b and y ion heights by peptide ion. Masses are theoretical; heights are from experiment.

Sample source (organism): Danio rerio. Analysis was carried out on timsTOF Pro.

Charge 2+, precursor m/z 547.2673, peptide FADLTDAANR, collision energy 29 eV
289.162 5 y2
334.140 58 b3
360.199 17 y3
431.236 100 y4
447.224 27 b4
546.263 63 y5
548.271 28 b5
647.311 79 y6
663.298 20 b6
760.395 29 y7
875.422 52 y8
946.459 31 y9

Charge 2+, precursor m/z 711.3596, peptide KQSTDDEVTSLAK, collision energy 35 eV
218.150 53 y2
257.161 73 b2
331.234 11 y3
344.193 81 b3
418.266 37 y4
519.314 77 y5
560.267 54 b5
618.382 28 y6
675.294 46 b6
747.425 39 y7
804.337 39 b7
862.452 24 y8
903.405 100 b8
977.479 39 y9
1004.453 11 b9
1078.526 24 y10
1091.485 27 b10
1165.558 40 y11
1275.606 31 b12
1293.617 30 y12

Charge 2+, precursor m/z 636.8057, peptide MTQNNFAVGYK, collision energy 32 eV
310.176 20 y2
367.198 56 y3
466.266 100 y4
475.197 30 b4
537.303 78 y5
684.372 7 y6
736.308 34 b6
798.414 65 y7
912.457 9 y8
1040.516 43 y9
1141.564 51 y10

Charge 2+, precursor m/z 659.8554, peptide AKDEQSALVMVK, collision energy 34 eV
200.139 65 b2
246.181 51 y2
315.166 100 b3
377.222 81 y3
444.209 33 b4
476.290 55 y4
572.267 29 b5
589.374 90 y5
659.299 31 b6
660.411 62 y6
730.337 24 b7
747.443 47 y7
843.421 25 b8
875.502 59 y8
942.489 11 b9
1004.544 26 y9
1073.530 10 b10
1119.571 29 y10
1172.598 22 b11

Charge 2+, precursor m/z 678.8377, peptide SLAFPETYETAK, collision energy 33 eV
201.123 77 b2
272.160 100 b3
319.198 37 y3
419.229 73 b4
448.240 83 y4
516.282 83 b5
611.304 17 y5
645.324 62 b6
712.351 79 y6
841.394 46 y7
938.447 17 y8
1085.515 21 y9
1156.552 17 y10